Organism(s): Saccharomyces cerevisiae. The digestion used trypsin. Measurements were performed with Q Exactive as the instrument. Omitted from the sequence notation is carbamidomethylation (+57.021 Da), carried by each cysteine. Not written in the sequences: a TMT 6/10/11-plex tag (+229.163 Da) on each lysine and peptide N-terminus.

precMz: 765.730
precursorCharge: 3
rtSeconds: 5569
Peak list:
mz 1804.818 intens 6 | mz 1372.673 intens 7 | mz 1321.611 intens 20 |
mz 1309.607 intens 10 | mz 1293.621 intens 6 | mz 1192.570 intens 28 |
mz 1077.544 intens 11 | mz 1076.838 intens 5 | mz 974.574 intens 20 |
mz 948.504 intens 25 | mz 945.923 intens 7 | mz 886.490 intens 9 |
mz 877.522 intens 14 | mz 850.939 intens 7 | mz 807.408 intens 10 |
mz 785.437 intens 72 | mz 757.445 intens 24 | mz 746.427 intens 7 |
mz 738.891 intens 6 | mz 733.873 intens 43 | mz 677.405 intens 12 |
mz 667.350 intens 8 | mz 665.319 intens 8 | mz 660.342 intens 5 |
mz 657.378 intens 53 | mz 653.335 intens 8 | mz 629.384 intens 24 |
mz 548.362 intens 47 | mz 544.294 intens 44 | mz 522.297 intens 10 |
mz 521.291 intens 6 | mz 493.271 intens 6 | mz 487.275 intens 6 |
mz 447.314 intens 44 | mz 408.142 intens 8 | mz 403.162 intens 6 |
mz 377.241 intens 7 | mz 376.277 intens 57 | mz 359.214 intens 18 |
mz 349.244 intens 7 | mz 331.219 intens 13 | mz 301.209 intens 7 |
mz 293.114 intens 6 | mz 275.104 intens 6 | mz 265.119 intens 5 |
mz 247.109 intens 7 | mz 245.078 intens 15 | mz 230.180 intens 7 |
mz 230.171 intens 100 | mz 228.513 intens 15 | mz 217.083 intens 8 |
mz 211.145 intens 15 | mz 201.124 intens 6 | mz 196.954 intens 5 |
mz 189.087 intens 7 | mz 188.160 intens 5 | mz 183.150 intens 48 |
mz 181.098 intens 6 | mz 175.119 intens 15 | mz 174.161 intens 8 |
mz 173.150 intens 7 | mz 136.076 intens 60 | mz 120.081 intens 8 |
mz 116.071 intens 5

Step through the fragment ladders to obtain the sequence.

Converting the precursor at m/z 765.730 (3+) to neutral mass gives 2294.168 Da.

With water plus a proton (19.018) as the starting point, the y ladder from the C-terminus reads:
y1 376.277: +357.259 = K(+229.16)
y2 447.314: +71.037 = A
y3 548.362: +101.048 = T
y4 677.405: +129.043 = E
y6 877.522: +200.117 = possibly L/I + S, or T + V (order not shown)
y7 974.574: +97.052 = P
Difference between MH+ and the last y ion: 1320.60 = an unread stretch

Series: b; read from: N-terminus; start: a proton (1.007):
b1 359.214: +358.207 = E with the terminal +229.16
b2 487.275: +128.061 = Q
b3 544.294: +57.019 = G
b4 657.378: +113.084 = L/I
b5 785.437: +128.059 = Q
b6 948.504: +163.067 = Y
b7 1077.544: +129.040 = E
b8 1192.570: +115.026 = D
b9 1321.611: +129.041 = E

Sequence with mass gaps: EQGLQYEDEP<200.117>ETAK. L is written for L/I.

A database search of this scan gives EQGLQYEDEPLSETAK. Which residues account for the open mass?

The gap of 200.117 is LS, calculated 200.116.
The whole peptide comes to 2294.168 Da, against 2294.168 measured.

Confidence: near certain
Assignments:
mz,ion
136.076,imm(Y)
183.150,int(PL-28)
189.087,int(SE-28)
201.124,int(LS)
211.145,int(PL)
217.083,int(SE)
230.171,cleaved tag
245.078,int(ED)
265.119,int(YE-28)
275.104,int(YE-18)
293.114,int(YE)
331.219,a1
359.214,b1
376.277,y1
408.142,int(YED)
447.314,y2
487.275,b2
544.294,b3
548.362,y3
629.384,a4
657.378,b4
677.405,y4
746.427,y5-18
757.445,a5
785.437,b5
877.522,y6
948.504,b6
974.574,y7
1077.544,b7
1192.570,b8
1293.621,a9
1321.611,b9